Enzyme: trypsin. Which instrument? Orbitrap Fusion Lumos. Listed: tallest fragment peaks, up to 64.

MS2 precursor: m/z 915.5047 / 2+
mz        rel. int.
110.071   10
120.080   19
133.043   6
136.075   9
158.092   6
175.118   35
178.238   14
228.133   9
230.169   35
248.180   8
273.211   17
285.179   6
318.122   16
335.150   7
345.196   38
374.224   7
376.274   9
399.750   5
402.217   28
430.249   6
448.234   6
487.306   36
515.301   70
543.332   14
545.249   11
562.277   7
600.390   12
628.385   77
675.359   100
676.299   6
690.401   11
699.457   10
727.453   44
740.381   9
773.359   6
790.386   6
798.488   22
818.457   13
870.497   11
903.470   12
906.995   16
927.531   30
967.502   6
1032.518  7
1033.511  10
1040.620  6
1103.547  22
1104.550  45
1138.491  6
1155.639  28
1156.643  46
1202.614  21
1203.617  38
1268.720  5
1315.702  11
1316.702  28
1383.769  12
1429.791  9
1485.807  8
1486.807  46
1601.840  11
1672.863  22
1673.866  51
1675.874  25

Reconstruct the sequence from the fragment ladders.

For the precursor at m/z 915.5047 in charge state 2+, the neutral mass is 1828.995 Da.

y series | from C-terminus | start H2O + H+ (19.018):
y1 175.118: +156.100 = R
y2 335.150: +160.032 = C(+57.02)
y3 448.234: +113.084 = L/I
y4 562.277: +114.043 = N
y5 675.359: +113.082 = L/I
y6 790.386: +115.027 = D
y7 903.470: +113.084 = L/I
y8 1032.518: +129.048 = E
y9 1103.547: +71.029 = A
y10 1202.614: +99.067 = V
y11 1315.702: +113.088 = L/I
y13 1485.807: +170.105 = a gap (could be A + V, or G + L/I, in either order)
Last y ion to whole peptide (MH+): 344.20 = D with the terminal +229.16

b series read N-terminus first; origin at a proton (1.007):
b1 345.196: +344.189 = D with the terminal +229.16
b2 402.217: +57.021 = G
b3 515.301: +113.084 = L/I
b4 628.385: +113.084 = L/I
b5 727.453: +99.068 = V
b6 798.488: +71.035 = A
b7 927.531: +129.043 = E
b8 1040.620: +113.089 = L/I
b9 1155.639: +115.019 = D
b10 1268.720: +113.081 = L/I

So the match is [TMT6plex]-DGLLVAELDLNLC[Carbamidomethyl]R, and its mass works out to 1828.992 Da. Caveat: nothing in these steps tells L from I.

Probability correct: 99%
Annotation: y5 = 675.36, b4 = 628.39, b3 = 515.30, b5 = 727.45, b1 = 345.20, a3 = 487.31, y1 = 175.12, whole tag = 230.17, b7 = 927.53, b9 = 1155.64, b2 = 402.22, b6 = 798.49, y9 = 1103.55, y10 = 1202.61, precursor-17^2 = 907.00, y2-17 = 318.12, a4 = 600.39, y7 = 903.47, y11 = 1315.70, y4-17 = 545.25, a5 = 699.46, internal-LN = 228.13, y13 = 1485.81, a2 = 374.22, y2 = 335.15, y4 = 562.28, y8 = 1032.52, C(cam) immonium = 133.04, b8 = 1040.62, y6 = 790.39, y1-17 = 158.09, y6-17 = 773.36, y3 = 448.23, b10 = 1268.72